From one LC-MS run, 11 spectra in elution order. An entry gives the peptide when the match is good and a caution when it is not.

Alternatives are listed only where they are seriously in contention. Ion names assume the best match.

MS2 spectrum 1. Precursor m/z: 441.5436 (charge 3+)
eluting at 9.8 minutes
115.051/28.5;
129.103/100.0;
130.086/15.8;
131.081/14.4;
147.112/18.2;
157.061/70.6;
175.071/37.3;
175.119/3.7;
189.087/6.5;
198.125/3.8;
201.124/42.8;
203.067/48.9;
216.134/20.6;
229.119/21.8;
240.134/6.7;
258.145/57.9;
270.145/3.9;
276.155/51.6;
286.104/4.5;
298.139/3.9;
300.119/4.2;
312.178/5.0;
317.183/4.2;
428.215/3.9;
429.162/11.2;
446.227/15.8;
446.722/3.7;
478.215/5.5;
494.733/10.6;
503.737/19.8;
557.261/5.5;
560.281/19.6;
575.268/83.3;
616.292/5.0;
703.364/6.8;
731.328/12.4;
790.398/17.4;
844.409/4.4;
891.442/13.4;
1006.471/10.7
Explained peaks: {"147.112": "y1 +K", "276.155": "y2 +E", "478.215": "y4 +SD", "575.268": "y5 +P", "703.364": "y6 +K", "790.398": "y7 +S", "891.442": "y8 +T", "446.227": "y8²⁺", "1006.471": "y9 +D", "503.737": "y9²⁺", "560.281": "y10²⁺ +L", "203.067": "b2 +SD", "844.409": "b8", "129.103": "y1-H2O", "130.086": "y1-NH3", "258.145": "y2-H2O", "557.261": "y5-H2O", "494.733": "y9-H2O²⁺", "298.139": "b3-H2O", "175.071": "a2", "189.087": "TS internal", "198.125": "SK-H2O internal", "201.124": "DL-CO internal", "216.134": "SK internal", "229.119": "DL internal", "300.119": "PSD internal", "317.183": "TSK internal", "428.215": "KPSD internal", "429.162": "PSDE internal"}
Suggested sequence: SDLDTSKPSDEK via the M+1 peak
Assignment confidence: high, 99%
Modifications: none; Backbone bonds with an ion: 9 of 11; Measured neutral mass: 1321.609 Da (M+1 peak); Order taken from the database: S1-D2, S9-D10

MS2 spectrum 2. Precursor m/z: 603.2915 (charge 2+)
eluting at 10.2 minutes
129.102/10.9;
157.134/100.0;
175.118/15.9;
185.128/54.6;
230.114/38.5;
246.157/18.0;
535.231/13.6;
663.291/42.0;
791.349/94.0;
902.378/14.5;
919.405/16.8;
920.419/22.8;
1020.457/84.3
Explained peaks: {"175.118": "y1 +R", "246.157": "y2 +A", "535.231": "y4 +C(+57.02)E", "663.291": "y5 +Q", "791.349": "y6 +Q", "919.405": "y7 +Q", "1020.457": "y8 +T", "185.128": "b2 +AI", "902.378": "y7-NH3", "157.134": "a2", "230.114": "TQ internal"}
Suggested sequence: AITQQQC(+57.02)EAR via the M+1 peak
Assignment confidence: high, 99%
Modifications: carbamidomethylation on C7; Backbone bonds with an ion: 7 of 9; Measured neutral mass: 1204.568 Da (M+1 peak); Order taken from the database: A1-I2, C7-E8

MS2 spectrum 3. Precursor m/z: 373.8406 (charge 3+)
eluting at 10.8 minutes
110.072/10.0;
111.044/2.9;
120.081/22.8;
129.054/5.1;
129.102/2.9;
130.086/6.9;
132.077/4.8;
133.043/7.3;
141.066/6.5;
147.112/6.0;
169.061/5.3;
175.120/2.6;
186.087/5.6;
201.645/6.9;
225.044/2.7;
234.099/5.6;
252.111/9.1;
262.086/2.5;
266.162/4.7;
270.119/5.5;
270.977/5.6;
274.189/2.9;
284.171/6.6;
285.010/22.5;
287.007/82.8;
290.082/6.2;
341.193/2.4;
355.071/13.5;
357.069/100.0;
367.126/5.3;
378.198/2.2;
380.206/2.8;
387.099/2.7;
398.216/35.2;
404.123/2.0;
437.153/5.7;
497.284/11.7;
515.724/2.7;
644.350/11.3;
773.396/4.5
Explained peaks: {"147.112": "y1 +K", "284.171": "y2 +H", "341.193": "y3 +G", "398.216": "y4 +G", "497.284": "y5 +V", "644.350": "y6 +F", "773.396": "y7 +E", "186.087": "b2 +AN", "129.102": "y1-H2O", "130.086": "y1-NH3", "266.162": "y2-H2O", "380.206": "y4-H2O", "378.198": "y7-H2O²⁺", "515.724": "y9-NH3²⁺", "169.061": "b2-NH3", "252.111": "GGH internal", "404.123": "NC(+57.02)E internal", "110.072": "imm. H", "120.081": "imm. F", "133.043": "imm. C(cam)"}
Suggested sequence: ANC(+57.02)EFVGGHK via the M+1 peak
Assignment confidence: high, 99%
Modifications: carbamidomethylation on C3; Backbone bonds with an ion: 8 of 9; Protein: Transcobalamin-2 (TCN2, A0A8C0TJF2); Location: 116-125; Measured neutral mass: 1118.500 Da (M+1 peak); Order taken from the database: A1-N2

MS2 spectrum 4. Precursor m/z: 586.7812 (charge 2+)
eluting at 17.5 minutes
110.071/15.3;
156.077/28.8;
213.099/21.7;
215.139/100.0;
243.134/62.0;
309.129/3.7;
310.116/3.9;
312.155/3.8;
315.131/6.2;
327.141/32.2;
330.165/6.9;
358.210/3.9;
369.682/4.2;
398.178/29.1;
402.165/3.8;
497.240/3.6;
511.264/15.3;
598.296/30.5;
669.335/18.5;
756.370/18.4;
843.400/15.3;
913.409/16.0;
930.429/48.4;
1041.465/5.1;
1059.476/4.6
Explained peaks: {"156.077": "y1 +H", "213.099": "y2 +G", "327.141": "y3 +N", "398.178": "y4 +A", "511.264": "y5 +L", "598.296": "y6 +S", "669.335": "y7 +A", "756.370": "y8 +S", "843.400": "y9 +S", "930.429": "y10 +S", "1059.476": "y11 +E", "243.134": "b2 +IE", "330.165": "b3 +S", "309.129": "y3-H2O", "310.116": "y3-NH3", "369.682": "y8-H2O²⁺", "913.409": "y10-NH3", "1041.465": "y11-H2O", "312.155": "b3-H2O", "215.139": "a2", "110.071": "imm. H"}
Suggested sequence: IESSSASLANGH
Assignment confidence: high, 99%
Modifications: none; Backbone bonds with an ion: 11 of 11; Measured neutral mass: 1171.548 Da; Order taken from the database: none

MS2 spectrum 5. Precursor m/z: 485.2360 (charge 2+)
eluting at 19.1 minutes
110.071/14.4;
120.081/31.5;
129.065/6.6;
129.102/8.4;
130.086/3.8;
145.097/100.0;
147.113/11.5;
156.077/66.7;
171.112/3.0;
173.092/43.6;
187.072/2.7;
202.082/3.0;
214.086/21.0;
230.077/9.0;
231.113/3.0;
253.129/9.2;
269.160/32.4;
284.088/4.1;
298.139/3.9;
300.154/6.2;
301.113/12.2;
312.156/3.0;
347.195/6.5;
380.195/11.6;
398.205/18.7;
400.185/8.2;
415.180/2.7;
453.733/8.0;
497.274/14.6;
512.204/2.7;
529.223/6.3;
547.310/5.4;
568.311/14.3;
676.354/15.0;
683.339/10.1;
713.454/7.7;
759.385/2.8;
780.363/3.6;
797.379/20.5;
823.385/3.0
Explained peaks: {"156.077": "y1 +H", "269.160": "y2 +L", "398.205": "y3 +E", "497.274": "y4 +V", "568.311": "y5 +A", "683.339": "y6 +D", "797.379": "y7 +N", "173.092": "b2 +TA", "380.195": "y3-H2O", "145.097": "a2", "171.112": "AV internal", "187.072": "DA internal", "202.082": "ND-CO internal", "230.077": "ND internal", "300.154": "AVE internal", "301.113": "AND internal", "400.185": "NDAV internal", "415.180": "DAVE internal", "110.071": "imm. H"}
Suggested sequence: TANDAVELH
Assignment confidence: high, 99%
Modifications: none; Backbone bonds with an ion: 7 of 8; Measured neutral mass: 968.457 Da; Order taken from the database: T1-A2

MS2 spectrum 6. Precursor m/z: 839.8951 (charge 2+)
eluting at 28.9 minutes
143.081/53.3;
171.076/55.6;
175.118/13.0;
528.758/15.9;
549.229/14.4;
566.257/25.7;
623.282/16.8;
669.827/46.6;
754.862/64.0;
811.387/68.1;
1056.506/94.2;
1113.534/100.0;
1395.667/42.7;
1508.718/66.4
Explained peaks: {"175.118": "y1 +R", "1056.506": "y10", "528.758": "y10²⁺", "1113.534": "y11 +G", "669.827": "y13²⁺ +PQ", "1395.667": "y14 +G", "1508.718": "y15 +P(+15.99)", "754.862": "y15²⁺", "811.387": "y16²⁺ +P(+15.99)", "171.076": "b2 +GP(+15.99)", "566.257": "b6", "623.282": "b7 +G", "549.229": "b6-NH3", "143.081": "a2"}
Suggested sequence: GP(+15.99)P(+15.99)GPQGPP(+15.99)GP(+15.99)P(+15.99)GPSFR
Assignment confidence: very low, 10%
Lower-ranked matches: GP(+15.99)P(+15.99)GPQGPP(+15.99)GPP(+15.99)GP(+15.99)SFR - very low, 10%; GP(+15.99)P(+15.99)GPQGP(+15.99)P(+15.99)GPP(+15.99)GPSFR - very low, 10%; something unlisted - medium, 70%
Same sequence; the site is what is uncertain.
Measured neutral mass: 1677.776 Da

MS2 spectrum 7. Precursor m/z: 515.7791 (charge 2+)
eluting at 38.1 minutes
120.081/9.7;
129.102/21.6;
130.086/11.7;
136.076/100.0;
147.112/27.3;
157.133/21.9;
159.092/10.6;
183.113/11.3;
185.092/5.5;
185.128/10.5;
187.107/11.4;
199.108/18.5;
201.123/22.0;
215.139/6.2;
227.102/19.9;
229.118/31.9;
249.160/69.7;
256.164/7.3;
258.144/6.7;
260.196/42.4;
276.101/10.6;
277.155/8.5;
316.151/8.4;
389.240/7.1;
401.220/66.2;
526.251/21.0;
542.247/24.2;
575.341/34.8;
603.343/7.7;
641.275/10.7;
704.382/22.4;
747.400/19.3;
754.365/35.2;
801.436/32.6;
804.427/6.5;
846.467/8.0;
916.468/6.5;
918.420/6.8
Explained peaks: {"147.112": "y1 +K", "260.196": "y2 +I", "389.240": "y3 +E", "575.341": "y5 +SV", "704.382": "y6 +E", "801.436": "y7 +P", "401.220": "y7²⁺", "916.468": "y8 +D", "229.118": "b2 +LD", "542.247": "b5 +PES", "129.102": "y1-H2O", "130.086": "y1-NH3", "201.123": "a2", "187.107": "SV internal", "199.108": "PE-CO internal", "227.102": "PE internal", "316.151": "ESV internal"}
Suggested sequence: LDPESVEIK via the M+1 peak
Assignment confidence: low, 50%
Lower-ranked matches: LDPESVELK via the M+1 peak - low, 50%
The sequence fits with Ile and with Leu.
Measured neutral mass: 1029.544 Da (M+1 peak)

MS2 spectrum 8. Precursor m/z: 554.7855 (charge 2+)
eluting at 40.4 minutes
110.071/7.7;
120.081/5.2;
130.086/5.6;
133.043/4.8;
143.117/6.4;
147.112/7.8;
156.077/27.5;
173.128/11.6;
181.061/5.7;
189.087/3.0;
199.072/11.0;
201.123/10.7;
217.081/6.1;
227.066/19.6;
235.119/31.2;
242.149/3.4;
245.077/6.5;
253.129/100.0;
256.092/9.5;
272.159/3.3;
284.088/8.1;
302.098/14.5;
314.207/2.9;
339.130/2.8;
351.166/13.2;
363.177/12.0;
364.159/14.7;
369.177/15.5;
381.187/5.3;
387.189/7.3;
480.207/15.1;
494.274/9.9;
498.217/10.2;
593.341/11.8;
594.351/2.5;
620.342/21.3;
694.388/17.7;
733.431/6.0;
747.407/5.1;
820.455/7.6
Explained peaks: {"156.077": "y1 +H", "253.129": "y2 +P", "381.187": "y3 +Q", "494.274": "y4 +I", "593.341": "y5 +V", "694.388": "y6 +T", "245.077": "b2 +ED", "302.098": "b3 +G", "235.119": "y2-H2O", "363.177": "y3-H2O", "364.159": "y3-NH3", "227.066": "b2-H2O", "284.088": "b3-H2O", "498.217": "b5-H2O", "217.081": "a2", "173.128": "TV-CO internal", "201.123": "TV internal", "242.149": "IQ internal", "272.159": "GLT internal", "314.207": "LTV internal", "387.189": "DGLT internal", "110.071": "imm. H"}
Suggested sequence: EDGLTVIQPH
Assignment confidence: high, 99%
Modifications: none; Backbone bonds with an ion: 8 of 9; Measured neutral mass: 1107.556 Da; Order taken from the database: E1-D2

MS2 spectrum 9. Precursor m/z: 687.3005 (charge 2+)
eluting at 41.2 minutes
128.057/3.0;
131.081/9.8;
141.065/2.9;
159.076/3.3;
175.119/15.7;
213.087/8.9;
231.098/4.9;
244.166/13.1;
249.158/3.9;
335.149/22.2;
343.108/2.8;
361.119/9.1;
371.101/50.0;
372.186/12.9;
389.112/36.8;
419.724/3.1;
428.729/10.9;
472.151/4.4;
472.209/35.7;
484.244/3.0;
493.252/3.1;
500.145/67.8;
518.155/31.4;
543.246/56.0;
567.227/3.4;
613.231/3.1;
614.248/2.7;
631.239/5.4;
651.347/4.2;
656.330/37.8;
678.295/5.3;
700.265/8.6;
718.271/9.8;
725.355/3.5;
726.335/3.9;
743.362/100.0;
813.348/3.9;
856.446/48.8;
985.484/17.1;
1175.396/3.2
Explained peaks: {"175.119": "y1 +R", "335.149": "y2 +C(+57.02)", "472.209": "y3 +H", "543.246": "y4 +A", "656.330": "y5 +L", "743.362": "y6 +S", "372.186": "y6²⁺", "856.446": "y7 +L", "428.729": "y7²⁺", "985.484": "y8 +E", "493.252": "y8²⁺", "389.112": "b4", "518.155": "b5 +E", "631.239": "b6 +L", "718.271": "b7 +S", "725.355": "y6-H2O", "726.335": "y6-NH3", "419.724": "y7-H2O²⁺", "484.244": "y8-H2O²⁺", "371.101": "b4-H2O", "500.145": "b5-H2O", "613.231": "b6-H2O", "700.265": "b7-H2O", "813.348": "b8-H2O", "361.119": "a4", "678.295": "parent-H2O²⁺", "131.081": "GT-CO internal", "141.065": "GT-H2O internal", "159.076": "GT internal", "213.087": "TE-H2O internal", "231.098": "TE internal"}
Suggested sequence: C(+39.99)SGTELSLAHC(+57.02)R
Assignment confidence: medium, 70%
Lower-ranked matches: something unlisted - very low, 30%
Measured neutral mass: 1372.586 Da

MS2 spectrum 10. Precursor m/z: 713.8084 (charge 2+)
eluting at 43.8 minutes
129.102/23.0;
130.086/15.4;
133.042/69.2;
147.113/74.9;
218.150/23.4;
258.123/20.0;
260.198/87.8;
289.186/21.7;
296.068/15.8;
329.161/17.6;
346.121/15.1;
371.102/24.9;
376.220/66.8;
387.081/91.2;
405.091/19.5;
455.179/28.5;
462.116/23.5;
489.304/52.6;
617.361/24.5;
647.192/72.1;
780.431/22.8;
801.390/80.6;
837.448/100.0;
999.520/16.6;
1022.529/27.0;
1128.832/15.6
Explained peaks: {"147.113": "y1 +K", "218.150": "y2 +A", "289.186": "y3 +A", "376.220": "y4 +S", "489.304": "y5 +L", "617.361": "y6 +Q", "780.431": "y7 +Y", "837.448": "y8 +G", "1022.529": "y10 +GQ", "405.091": "b3 +C(+39.99)TC(+57.02)", "462.116": "b4 +G", "647.192": "b6 +QG", "129.102": "y1-H2O", "130.086": "y1-NH3", "387.081": "b3-H2O", "346.121": "C(+57.02)GQ internal", "133.042": "imm. C(cam)"}
Suggested sequence: C(+39.99)TC(+57.02)GQGYQLSAAK
Assignment confidence: medium, 75%
Lower-ranked matches: something unlisted - very low, 25%
Measured neutral mass: 1425.602 Da

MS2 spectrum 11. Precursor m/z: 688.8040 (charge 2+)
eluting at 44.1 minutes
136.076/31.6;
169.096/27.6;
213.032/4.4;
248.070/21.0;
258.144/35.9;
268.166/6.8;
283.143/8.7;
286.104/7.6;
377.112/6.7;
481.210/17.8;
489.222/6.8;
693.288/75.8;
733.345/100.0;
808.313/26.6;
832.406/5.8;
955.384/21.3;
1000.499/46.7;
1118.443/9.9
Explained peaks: {"481.210": "y4", "693.288": "y6 +PD", "808.313": "y7 +D", "955.384": "y8 +F", "1118.443": "y9 +Y", "258.144": "b3 +SGI", "248.070": "C(+57.02)S internal", "136.076": "imm. Y"}
Suggested sequence: SGIYFDPDC(+57.02)SSK via the M+1 peak
Assignment confidence: fairly high, 90%
Modifications: carbamidomethylation on C9; Backbone bonds with an ion: 5 of 11; Protein: Procathepsin L (CTSL, Q9GL24); Location: 262-273; Measured neutral mass: 1375.593 Da (M+1 peak); Order taken from the database: S1-I3, P7-D8, C9-K12

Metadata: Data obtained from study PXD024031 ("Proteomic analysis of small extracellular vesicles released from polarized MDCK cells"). Species sampled: Canis lupus familiaris. Recorded for this sample: strain: MDCK; material: small extracellular vesicles (100,000 g pellet) from conditioned medium; medium: culture medium without fetal bovine serum. Protease for the digest: trypsin. Acquired on Q Exactive.